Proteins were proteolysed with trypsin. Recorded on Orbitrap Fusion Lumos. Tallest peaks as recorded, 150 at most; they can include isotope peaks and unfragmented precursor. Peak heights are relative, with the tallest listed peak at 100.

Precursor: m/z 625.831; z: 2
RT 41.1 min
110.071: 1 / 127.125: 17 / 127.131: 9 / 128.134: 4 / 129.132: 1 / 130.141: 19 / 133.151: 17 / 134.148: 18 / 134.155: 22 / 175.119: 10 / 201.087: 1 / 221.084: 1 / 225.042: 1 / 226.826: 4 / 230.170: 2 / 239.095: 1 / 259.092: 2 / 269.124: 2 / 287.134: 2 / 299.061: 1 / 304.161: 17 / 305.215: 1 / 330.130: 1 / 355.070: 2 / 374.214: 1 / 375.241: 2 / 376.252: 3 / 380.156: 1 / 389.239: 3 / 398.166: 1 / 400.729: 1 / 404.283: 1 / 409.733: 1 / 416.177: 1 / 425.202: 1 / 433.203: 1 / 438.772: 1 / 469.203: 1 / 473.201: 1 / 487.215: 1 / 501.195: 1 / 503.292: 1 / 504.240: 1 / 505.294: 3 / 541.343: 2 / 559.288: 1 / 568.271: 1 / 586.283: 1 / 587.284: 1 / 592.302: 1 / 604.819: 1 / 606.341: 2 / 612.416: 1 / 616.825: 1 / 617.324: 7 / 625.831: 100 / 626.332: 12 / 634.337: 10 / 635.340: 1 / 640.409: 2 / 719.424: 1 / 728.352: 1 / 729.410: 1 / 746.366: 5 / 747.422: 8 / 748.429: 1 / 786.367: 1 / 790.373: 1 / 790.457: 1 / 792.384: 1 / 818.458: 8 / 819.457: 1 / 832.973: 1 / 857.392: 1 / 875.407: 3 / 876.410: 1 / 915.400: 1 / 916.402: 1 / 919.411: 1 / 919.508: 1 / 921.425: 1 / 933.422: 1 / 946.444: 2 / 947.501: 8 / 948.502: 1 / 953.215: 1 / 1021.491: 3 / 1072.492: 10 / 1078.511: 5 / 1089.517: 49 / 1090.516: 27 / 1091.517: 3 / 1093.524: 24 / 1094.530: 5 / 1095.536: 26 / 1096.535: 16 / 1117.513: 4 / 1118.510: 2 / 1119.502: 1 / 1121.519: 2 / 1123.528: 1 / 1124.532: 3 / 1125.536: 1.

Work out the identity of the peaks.
127.125 reporter ion, 127.131 reporter ion, 128.134 reporter ion, 129.132 reporter ion, 130.141 reporter ion, 133.151 reporter ion, 134.148 reporter ion, 134.155 reporter ion, 175.119 y1, 287.134 y2-17, 304.161 y2, 305.215 intact tag, 330.130 int(AEE), 376.252 b1, 416.177 y3-17, 433.203 y3, 487.215 y4-17, 504.240 y4, 505.294 b2, 606.341 a3, 616.825 precursor-18^2, 617.324 y5, 625.831 precursor^2, 626.332 precursor^2+i, 634.337 b3, 635.340 b3+i, 719.424 a4, 728.352 y6-18, 729.410 b4-18, 746.366 y6, 747.422 b4, 748.429 b4+i, 790.457 a5, 818.458 b5, 819.457 b5+i, 857.392 y7-18, 875.407 y7, 876.410 y7+i, 919.508 a6, 947.501 b6, 948.502 b6+i

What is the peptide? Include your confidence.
{"[TMTpro]-AEELAEER": 0.99}

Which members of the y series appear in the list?
y1, y2, y3, y4, y5, y6 and y7.